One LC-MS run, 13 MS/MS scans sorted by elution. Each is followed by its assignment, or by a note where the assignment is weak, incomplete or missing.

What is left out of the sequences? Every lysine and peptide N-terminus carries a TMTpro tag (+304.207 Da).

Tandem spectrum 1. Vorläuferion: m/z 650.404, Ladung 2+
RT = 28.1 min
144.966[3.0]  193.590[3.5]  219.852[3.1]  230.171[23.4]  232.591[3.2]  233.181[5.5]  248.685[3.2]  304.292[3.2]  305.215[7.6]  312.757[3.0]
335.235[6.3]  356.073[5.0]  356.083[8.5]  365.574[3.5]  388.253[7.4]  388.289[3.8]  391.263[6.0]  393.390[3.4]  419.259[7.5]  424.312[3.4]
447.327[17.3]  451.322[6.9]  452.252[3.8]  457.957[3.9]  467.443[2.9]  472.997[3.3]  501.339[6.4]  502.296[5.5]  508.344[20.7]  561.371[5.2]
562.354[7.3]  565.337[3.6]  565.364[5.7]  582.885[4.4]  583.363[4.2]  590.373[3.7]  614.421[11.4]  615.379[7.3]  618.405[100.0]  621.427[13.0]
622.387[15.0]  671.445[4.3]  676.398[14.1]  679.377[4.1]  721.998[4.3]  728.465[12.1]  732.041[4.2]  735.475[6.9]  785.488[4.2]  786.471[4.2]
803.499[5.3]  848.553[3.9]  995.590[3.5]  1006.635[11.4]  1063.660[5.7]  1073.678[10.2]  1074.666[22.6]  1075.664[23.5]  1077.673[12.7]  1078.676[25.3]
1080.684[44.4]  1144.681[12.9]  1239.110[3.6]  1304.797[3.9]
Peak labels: 451.32 y(1); 508.34 y(2); 621.43 y(3); 735.48 y(5); 848.55 y(6); 452.25 b(1); 565.34 b(2); 679.38 b(4); 501.34 b(2)-CH4SO; 615.38 b(4)-CH4SO; 728.47 b(5)-CH4SO; 785.49 b(6)-CH4SO; 618.41 precursor-CH4SO 2+; 305.22 cleaved tag
Putative peptide: M[+15.9949]LGGLGK [0.90]
Elemental formula: C45[13C]14H104N10[15N]4O15S
Intensity explained: 33%
Protein: Protein FAM25A (Fam25a, Q8CF02)
Position in protein: 1-7
Protein's organism: Mus musculus
Order taken from the database: none

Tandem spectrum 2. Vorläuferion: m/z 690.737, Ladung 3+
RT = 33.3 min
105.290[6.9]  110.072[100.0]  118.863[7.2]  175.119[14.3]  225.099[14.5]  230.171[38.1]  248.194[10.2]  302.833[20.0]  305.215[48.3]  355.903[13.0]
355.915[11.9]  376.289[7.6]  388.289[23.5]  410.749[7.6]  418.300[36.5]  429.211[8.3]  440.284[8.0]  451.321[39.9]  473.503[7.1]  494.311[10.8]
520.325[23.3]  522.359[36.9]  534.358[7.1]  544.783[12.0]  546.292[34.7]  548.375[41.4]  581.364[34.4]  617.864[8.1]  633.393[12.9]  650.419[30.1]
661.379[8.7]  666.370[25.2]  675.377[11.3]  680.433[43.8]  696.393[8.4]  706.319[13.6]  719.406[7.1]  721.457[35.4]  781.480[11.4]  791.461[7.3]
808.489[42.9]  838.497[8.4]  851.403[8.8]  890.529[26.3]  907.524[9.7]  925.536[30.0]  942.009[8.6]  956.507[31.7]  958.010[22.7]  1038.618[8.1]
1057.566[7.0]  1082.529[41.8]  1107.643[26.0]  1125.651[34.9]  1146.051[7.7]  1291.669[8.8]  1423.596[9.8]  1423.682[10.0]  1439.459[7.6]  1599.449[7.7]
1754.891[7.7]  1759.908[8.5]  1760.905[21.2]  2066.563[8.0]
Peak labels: 451.32 y(1); 522.36 y(2); 650.42 y(3); 721.46 y(4); 808.49 y(5); 418.30 b(1); 581.36 b(2); 680.43 b(3); 781.48 b(4); 838.50 b(5); 925.54 b(6); 1038.62 b(7); 1125.65 b(8); 675.38 b(10) 2+; 633.39 y(3)-NH3; 791.46 y(5)-NH3; 907.52 b(6)-H2O; 1107.64 b(8)-H2O; 666.37 b(10)-H2O 2+; 225.10 int. SH; 110.07 immonium H; 305.22 cleaved tag
Putative peptide: IYVTGSLSHSAQAK [0.99]
Elemental formula: C80[13C]14H154N20[15N]4O27
Intensity explained: 52%
Protein: Vitronectin (Vtn, P29788)
Position in protein: 353-366
Protein's organism: Mus musculus
Order taken from the database: none

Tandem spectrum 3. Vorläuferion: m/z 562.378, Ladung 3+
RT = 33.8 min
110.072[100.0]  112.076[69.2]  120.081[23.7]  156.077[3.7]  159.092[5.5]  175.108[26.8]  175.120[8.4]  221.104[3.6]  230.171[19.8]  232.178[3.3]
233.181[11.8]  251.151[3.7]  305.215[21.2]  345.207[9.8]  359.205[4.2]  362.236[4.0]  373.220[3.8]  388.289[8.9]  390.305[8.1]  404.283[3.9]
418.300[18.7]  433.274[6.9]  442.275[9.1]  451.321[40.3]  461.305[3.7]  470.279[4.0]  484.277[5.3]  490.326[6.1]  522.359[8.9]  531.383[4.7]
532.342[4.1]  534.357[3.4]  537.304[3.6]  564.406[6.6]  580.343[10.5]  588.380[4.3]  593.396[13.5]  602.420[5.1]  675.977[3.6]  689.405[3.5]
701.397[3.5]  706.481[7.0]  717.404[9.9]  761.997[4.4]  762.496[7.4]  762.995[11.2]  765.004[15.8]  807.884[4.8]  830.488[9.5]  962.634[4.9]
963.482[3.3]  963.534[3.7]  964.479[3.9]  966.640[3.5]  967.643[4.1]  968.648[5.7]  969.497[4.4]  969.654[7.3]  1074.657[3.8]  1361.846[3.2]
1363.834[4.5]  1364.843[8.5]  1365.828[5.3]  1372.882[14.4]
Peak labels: 451.32 y(1); 522.36 y(2); 593.40 y(3); 706.48 y(4); 418.30 b(1); 490.33 b(3) 2+; 390.31 a(1); 305.22 cleaved tag
Putative peptide: IKEIAAK [0.75]; LKEIAAK [0.20]
Mass alone cannot separate the I and L versions.

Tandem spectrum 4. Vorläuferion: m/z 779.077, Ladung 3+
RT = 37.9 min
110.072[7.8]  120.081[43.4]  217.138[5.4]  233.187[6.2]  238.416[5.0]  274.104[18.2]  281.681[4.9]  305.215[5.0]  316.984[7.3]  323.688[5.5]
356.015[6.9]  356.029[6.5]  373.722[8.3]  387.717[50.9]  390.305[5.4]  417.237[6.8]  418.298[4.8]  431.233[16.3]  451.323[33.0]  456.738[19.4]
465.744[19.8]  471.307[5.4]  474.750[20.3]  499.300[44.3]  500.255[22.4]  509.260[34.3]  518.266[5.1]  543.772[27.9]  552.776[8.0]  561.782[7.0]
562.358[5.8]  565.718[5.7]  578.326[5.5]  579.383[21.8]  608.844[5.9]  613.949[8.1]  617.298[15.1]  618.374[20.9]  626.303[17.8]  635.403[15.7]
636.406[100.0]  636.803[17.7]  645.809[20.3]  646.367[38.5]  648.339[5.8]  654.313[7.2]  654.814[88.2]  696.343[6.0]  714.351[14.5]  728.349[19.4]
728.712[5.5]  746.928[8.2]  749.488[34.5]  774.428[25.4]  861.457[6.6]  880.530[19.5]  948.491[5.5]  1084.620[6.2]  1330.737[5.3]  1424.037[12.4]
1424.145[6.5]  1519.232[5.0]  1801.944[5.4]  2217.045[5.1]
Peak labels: 451.32 y(1); 579.38 y(2); 636.41 y(3); 749.49 y(4); 880.53 y(5); 1084.62 y(7); 499.30 b(2); 646.37 b(3); 323.69 b(3) 2+; 774.43 b(4); 387.72 b(4) 2+; 861.46 b(5); 431.23 b(5) 2+; 948.49 b(6); 474.75 b(6) 2+; 518.27 b(7) 2+; 561.78 b(8) 2+; 626.30 b(9) 2+; 654.81 b(10) 2+; 728.35 b(11) 2+; 562.36 y(2)-NH3; 281.68 y(2)-NH3 2+; 465.74 b(6)-H2O 2+; 509.26 b(7)-H2O 2+; 552.78 b(8)-H2O 2+; 617.30 b(9)-H2O 2+; 645.81 b(10)-H2O 2+; 471.31 a(2); 618.37 a(3); 274.10 int. SEG; 110.07 immonium H; 120.08 immonium F; 305.22 cleaved tag
Putative peptide: GHFQSSSSEGFMLGQK [0.99]
Elemental formula: C90[13C]14H161N23[15N]4O31S
Intensity explained: 74%
Order taken from the database: G1-H2

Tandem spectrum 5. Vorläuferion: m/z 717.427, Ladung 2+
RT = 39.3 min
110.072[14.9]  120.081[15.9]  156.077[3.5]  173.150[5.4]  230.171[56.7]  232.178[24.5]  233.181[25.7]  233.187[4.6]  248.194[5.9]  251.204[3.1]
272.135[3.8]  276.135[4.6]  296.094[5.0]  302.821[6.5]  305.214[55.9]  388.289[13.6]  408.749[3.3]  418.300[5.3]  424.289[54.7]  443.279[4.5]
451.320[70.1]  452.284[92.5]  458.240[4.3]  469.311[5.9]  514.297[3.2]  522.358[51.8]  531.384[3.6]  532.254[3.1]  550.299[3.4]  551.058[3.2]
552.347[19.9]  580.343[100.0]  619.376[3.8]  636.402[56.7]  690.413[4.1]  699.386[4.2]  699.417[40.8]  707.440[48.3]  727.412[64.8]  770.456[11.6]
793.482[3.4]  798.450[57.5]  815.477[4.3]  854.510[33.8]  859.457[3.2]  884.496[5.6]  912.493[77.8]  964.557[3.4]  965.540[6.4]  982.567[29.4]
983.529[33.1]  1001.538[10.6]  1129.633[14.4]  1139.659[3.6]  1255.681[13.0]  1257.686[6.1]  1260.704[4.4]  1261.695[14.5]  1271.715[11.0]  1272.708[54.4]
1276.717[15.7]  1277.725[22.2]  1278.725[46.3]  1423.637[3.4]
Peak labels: 451.32 y(1); 522.36 y(2); 636.40 y(3); 707.44 y(4); 854.51 y(5); 982.57 y(6); 452.28 b(1); 580.34 b(2); 727.41 b(3); 798.45 b(4); 912.49 b(5); 983.53 b(6); 619.38 y(3)-NH3; 690.41 y(4)-NH3; 965.54 y(6)-NH3; 424.29 a(1); 552.35 a(2); 699.42 a(3); 770.46 a(4); 884.50 a(5); 276.14 int. QF; 120.08 immonium F; 305.21 cleaved tag
Putative peptide: FQFANAK [0.99]
Elemental formula: C55[13C]14H106N12[15N]4O16
Intensity explained: 68%
Protein: Glutamyl aminopeptidase (Enpep, P16406)
Position in protein: 501-507
Protein's organism: Mus musculus
Order taken from the database: none

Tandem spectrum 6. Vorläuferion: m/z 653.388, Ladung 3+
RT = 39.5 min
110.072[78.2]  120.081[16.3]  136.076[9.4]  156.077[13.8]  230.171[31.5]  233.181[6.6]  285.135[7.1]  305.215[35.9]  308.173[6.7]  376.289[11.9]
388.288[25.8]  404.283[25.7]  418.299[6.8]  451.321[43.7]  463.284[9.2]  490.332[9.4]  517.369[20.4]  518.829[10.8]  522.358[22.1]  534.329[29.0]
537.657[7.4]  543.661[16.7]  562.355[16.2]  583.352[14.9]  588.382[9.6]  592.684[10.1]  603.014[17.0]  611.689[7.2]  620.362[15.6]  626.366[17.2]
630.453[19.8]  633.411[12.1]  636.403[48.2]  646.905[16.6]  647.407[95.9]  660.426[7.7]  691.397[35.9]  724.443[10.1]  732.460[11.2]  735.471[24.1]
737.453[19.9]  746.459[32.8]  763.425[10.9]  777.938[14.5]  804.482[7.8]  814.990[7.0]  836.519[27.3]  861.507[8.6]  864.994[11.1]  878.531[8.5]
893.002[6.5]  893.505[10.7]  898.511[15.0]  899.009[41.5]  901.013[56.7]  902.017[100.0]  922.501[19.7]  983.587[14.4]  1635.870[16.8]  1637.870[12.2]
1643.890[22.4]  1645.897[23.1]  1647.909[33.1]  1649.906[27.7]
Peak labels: 451.32 y(1); 922.50 y(5); 777.94 y(10) 2+; 404.28 b(1); 517.37 b(2); 630.45 b(3); 518.83 b(6) 2+; 562.36 y(2)-H2O; 376.29 a(1); 136.08 immonium Y; 305.22 cleaved tag
Putative peptide: VLIYSRPNMEK [0.90]
Elemental formula: C76[13C]14H150N18[15N]4O23S
Intensity explained: 17%
Protein: Acyl-CoA synthetase short-chain family member 3, mitochondrial (Acss3, Q14DH7)
Position in protein: 247-257
Protein's organism: Mus musculus
Order taken from the database: Y4-R6, P7-E10

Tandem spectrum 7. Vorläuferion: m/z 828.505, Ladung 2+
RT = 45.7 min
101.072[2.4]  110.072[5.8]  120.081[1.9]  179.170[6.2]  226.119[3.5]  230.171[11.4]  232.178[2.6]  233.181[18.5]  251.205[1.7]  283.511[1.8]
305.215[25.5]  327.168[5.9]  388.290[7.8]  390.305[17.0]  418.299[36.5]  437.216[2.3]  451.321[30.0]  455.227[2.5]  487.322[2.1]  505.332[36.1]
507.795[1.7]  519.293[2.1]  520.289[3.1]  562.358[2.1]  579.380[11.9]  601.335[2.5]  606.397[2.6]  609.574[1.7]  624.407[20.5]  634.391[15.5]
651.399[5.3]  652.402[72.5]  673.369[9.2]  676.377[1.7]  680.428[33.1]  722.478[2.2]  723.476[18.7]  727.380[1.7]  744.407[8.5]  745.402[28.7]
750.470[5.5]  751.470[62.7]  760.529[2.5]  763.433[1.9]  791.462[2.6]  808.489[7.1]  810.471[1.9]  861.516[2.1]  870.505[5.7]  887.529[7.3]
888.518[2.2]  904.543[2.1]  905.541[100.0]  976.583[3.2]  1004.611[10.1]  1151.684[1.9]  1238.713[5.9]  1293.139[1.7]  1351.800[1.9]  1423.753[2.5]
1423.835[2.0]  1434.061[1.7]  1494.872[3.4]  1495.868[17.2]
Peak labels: 451.32 y(1); 579.38 y(2); 680.43 y(3); 808.49 y(4); 905.54 y(5); 1004.61 y(6); 1151.68 y(7); 1238.71 y(8); 418.30 b(1); 505.33 b(2); 652.40 b(3); 751.47 b(4); 976.58 b(6); 562.36 y(2)-NH3; 791.46 y(4)-NH3; 887.53 y(5)-H2O; 888.52 y(5)-NH3; 487.32 b(2)-H2O; 634.39 b(3)-H2O; 390.31 a(1); 624.41 a(3); 723.48 a(4); 226.12 int. PQ; 327.17 int. PQT; 455.23 int. PQTQ; 101.07 immonium Q; 120.08 immonium F; 305.22 cleaved tag
Putative peptide: LSFVPQTQK [0.99]
Elemental formula: C64[13C]14H128N14[15N]4O20
Intensity explained: 75%
Protein: Synaptopodin-2 (Synpo2, E9Q1U2)
Position in protein: 1174-1182
Protein's organism: Mus musculus
Order taken from the database: none

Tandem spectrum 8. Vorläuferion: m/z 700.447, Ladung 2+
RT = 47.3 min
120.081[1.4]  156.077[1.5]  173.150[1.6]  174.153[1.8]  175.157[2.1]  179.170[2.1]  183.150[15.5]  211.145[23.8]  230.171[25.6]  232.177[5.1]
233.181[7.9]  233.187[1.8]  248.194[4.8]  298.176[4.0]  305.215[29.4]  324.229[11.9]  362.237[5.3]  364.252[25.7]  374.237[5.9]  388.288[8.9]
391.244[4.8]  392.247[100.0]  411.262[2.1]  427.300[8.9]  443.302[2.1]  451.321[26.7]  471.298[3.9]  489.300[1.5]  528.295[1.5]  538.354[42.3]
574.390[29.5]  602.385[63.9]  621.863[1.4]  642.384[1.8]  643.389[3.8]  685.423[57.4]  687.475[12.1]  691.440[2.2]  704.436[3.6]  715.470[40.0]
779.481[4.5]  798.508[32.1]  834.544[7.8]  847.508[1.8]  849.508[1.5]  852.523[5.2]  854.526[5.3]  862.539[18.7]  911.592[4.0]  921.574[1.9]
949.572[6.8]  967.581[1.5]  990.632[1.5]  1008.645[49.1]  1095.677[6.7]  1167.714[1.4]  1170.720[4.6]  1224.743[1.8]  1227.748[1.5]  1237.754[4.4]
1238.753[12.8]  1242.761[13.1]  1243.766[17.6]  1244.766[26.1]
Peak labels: 451.32 y(1); 538.35 y(2); 685.42 y(3); 798.51 y(4); 911.59 y(5); 1008.65 y(6); 392.25 b(1); 489.30 b(2); 602.39 b(3); 715.47 b(4); 862.54 b(5); 949.57 b(6); 391.24 y(4)-NH3 2+; 990.63 y(6)-H2O; 364.25 a(1); 574.39 a(3); 687.48 a(4); 834.54 a(5); 921.57 a(6); 691.44 precursor-H2O 2+; 183.15 int. PI-CO; 211.15 int. PI; 324.23 int. PII; 471.30 int. PIIF; 120.08 immonium F; 305.22 cleaved tag
Putative peptide: SPIIFSK [0.99]
Elemental formula: C54[13C]14H112N10[15N]4O16
Intensity explained: 74%
Protein: Oxaloacetate tautomerase Fahd2a, mitochondrial (Fahd2a, Q3TC72)
Position in protein: 129-135
Protein's organism: Mus musculus
Order taken from the database: none

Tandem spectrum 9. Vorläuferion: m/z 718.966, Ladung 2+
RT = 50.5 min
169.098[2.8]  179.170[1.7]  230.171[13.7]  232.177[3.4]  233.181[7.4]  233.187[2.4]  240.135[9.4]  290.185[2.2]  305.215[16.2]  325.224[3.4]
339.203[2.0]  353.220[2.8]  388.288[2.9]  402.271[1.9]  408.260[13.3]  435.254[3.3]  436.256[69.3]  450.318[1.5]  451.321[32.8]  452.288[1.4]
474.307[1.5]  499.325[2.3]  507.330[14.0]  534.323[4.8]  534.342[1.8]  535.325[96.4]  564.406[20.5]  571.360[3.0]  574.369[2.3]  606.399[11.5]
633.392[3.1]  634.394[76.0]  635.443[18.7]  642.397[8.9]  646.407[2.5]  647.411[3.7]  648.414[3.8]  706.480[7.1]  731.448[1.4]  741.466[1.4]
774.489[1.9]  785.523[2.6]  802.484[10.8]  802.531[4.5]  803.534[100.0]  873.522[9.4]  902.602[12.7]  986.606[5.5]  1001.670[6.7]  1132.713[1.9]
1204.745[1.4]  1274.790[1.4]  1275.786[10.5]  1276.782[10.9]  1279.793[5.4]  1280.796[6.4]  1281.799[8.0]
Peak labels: 451.32 y(1); 564.41 y(2); 635.44 y(3); 706.48 y(4); 803.53 y(5); 402.27 y(5) 2+; 902.60 y(6); 1001.67 y(7); 436.26 b(1); 535.33 b(2); 634.39 b(3); 731.45 b(4); 802.48 b(5); 873.52 b(6); 986.61 b(7); 408.26 a(1); 507.33 a(2); 606.40 a(3); 774.49 a(5); 169.10 int. PA; 240.14 int. PAA; 339.20 int. VPAA; 353.22 int. PAAL; 305.22 cleaved tag
Putative peptide: MVVPAALK [0.99]
Elemental formula: C54[13C]14H119N11[15N]4O15S
Intensity explained: 80%
Order taken from the database: none

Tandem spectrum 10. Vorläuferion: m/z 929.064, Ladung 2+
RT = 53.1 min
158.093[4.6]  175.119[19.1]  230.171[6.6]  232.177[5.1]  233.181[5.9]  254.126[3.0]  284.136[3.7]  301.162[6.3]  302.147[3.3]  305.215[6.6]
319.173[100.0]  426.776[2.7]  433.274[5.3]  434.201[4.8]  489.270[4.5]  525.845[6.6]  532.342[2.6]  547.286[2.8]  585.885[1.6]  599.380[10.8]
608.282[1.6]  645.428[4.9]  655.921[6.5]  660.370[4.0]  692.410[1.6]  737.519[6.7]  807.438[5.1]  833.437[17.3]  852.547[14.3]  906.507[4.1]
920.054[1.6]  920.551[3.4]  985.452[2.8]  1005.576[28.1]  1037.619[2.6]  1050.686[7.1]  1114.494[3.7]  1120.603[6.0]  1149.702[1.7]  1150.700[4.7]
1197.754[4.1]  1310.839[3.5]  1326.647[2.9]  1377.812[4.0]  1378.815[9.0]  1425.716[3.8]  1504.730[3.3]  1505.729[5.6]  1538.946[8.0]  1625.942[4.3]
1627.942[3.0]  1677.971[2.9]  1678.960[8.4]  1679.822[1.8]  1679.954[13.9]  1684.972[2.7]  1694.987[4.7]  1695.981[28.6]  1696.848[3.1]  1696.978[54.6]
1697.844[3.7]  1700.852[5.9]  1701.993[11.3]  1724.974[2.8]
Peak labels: 175.12 y(1); 319.17 y(3); 434.20 y(4); 547.29 y(5); 660.37 y(6); 807.44 y(7); 906.51 y(8); 1005.58 y(9); 1120.60 y(10); 737.52 b(1); 852.55 b(2); 1050.69 b(4); 1197.75 b(5); 599.38 b(5) 2+; 1310.84 b(6); 655.92 b(6) 2+; 1538.95 b(8); 158.09 y(1)-NH3; 301.16 y(3)-H2O; 302.15 y(3)-NH3; 920.05 precursor-H2O 2+; 920.55 precursor-NH3 2+; 489.27 int. FLID; 305.22 cleaved tag
Putative peptide: KDVVFLIDGSR [0.99]
Elemental formula: C72[13C]14H143N17[15N]4O23
Intensity explained: 50%
Protein: Collagen alpha-3(VI) chain (Col6a3, E9PWQ3)
Position in protein: 1229-1239
Protein's organism: Mus musculus
Order taken from the database: G9-S10

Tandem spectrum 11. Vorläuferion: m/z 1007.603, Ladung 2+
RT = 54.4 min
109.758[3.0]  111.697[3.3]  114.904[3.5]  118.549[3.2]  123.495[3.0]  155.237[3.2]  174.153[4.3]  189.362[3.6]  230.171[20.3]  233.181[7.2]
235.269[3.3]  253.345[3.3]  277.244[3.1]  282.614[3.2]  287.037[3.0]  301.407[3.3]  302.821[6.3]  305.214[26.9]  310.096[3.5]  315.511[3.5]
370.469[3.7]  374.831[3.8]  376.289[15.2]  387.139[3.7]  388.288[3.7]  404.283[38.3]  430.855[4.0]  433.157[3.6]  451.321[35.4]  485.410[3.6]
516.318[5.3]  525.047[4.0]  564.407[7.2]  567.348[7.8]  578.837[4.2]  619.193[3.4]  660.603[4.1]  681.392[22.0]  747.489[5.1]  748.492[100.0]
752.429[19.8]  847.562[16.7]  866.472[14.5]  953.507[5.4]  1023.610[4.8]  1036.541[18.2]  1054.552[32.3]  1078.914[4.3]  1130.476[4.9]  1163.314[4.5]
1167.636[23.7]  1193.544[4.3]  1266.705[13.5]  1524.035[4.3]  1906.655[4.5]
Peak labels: 451.32 y(1); 564.41 y(2); 748.49 y(4); 847.56 y(5); 404.28 b(1); 567.35 b(2); 681.39 b(3); 752.43 b(4); 866.47 b(5); 953.51 b(6); 1054.55 b(7); 1167.64 b(8); 1266.71 b(9); 1036.54 b(7)-H2O; 376.29 a(1); 305.21 cleaved tag
Putative peptide: VYNANSTIVPSLK [0.99]
Elemental formula: C79[13C]14H154N18[15N]4O26
Intensity explained: 70%
Protein: Aladin (Aaas, P58742)
Position in protein: 177-189
Protein's organism: Mus musculus
Order taken from the database: P10-S11

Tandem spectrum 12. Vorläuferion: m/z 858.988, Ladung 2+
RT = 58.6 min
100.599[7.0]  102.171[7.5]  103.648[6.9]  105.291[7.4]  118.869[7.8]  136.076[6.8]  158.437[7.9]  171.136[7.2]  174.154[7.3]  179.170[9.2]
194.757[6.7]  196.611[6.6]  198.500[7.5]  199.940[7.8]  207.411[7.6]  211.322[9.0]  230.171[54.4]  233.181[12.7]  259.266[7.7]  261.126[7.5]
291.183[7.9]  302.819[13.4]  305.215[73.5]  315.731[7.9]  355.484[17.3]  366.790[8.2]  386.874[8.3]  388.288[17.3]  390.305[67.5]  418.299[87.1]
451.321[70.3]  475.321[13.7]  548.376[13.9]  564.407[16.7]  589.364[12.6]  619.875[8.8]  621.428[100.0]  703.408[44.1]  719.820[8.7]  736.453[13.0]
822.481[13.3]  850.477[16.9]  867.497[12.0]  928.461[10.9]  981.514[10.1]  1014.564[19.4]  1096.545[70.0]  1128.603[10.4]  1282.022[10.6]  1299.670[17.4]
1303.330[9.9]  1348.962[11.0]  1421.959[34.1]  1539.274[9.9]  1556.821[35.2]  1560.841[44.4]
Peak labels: 451.32 y(1); 564.41 y(2); 621.43 y(3); 736.45 y(4); 867.50 y(5); 1014.56 y(6); 1128.60 y(7); 1299.67 y(9); 418.30 b(1); 475.32 b(2); 589.36 b(3); 703.41 b(4); 850.48 b(5); 981.51 b(6); 1096.55 b(7); 390.31 a(1); 822.48 a(5); 305.22 cleaved tag
Putative peptide: IGNNFMDGLK [0.99]
Elemental formula: C64[13C]14H127N15[15N]4O21S
Intensity explained: 58%
Protein: Calponin-1 (Cnn1, Q08091)
Position in protein: 46-55
Protein's organism: Mus musculus
Order taken from the database: none

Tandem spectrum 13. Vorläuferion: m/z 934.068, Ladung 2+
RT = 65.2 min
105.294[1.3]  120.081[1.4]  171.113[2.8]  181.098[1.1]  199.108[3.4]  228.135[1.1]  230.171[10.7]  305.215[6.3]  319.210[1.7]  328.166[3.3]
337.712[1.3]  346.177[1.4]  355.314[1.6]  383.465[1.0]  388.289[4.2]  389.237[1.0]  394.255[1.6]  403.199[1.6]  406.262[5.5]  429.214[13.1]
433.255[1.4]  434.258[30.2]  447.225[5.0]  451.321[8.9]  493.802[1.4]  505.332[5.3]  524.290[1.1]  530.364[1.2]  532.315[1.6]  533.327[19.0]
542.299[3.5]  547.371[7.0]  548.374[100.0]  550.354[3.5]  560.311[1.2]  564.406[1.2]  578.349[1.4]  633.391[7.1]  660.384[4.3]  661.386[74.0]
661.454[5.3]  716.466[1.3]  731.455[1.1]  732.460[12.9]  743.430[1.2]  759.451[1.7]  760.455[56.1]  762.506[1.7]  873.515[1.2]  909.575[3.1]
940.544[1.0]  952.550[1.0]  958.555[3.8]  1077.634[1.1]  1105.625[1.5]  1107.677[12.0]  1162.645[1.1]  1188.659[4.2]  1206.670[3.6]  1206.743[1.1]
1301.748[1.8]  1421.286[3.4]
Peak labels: 451.32 y(1); 548.37 y(2); 661.45 y(3); 762.51 y(4); 909.58 y(5); 1107.68 y(7); 1206.74 y(8); 434.26 b(1); 533.33 b(2); 661.39 b(3); 760.46 b(4); 958.56 b(6); 1105.63 b(7); 1206.67 b(8); 530.36 y(2)-H2O; 743.43 b(4)-NH3; 940.54 b(6)-H2O; 1188.66 b(8)-H2O; 1301.75 b(9)-H2O; 406.26 a(1); 505.33 a(2); 633.39 a(3); 732.46 a(4); 1077.63 a(7); 171.11 int. PT-CO; 181.10 int. PT-H2O; 199.11 int. PT; 228.14 int. VQ; 328.17 int. PTF-H2O; 346.18 int. PTF; 447.23 int. PTFT; 560.31 int. PTFTI; 120.08 immonium F; 305.22 cleaved tag
Putative peptide: EVQVPTFTIPK [0.99]
Elemental formula: C75[13C]14H145N15[15N]4O23
Intensity explained: 84%
Protein: Apolipoprotein B-100 (Apob, E9Q414)
Position in protein: 1334-1344
Protein's organism: Mus musculus
Order taken from the database: P5-T6

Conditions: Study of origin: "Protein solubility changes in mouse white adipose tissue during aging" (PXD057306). The sample material stems from Mus musculus. Conditions of this sample: run type: fraction series; material: white adipose tissue; fraction: basic pH reverse phase fraction 40. Proteolysis: trypsin. Note that the data were acquired on Q Exactive HF with HCD fragmentation.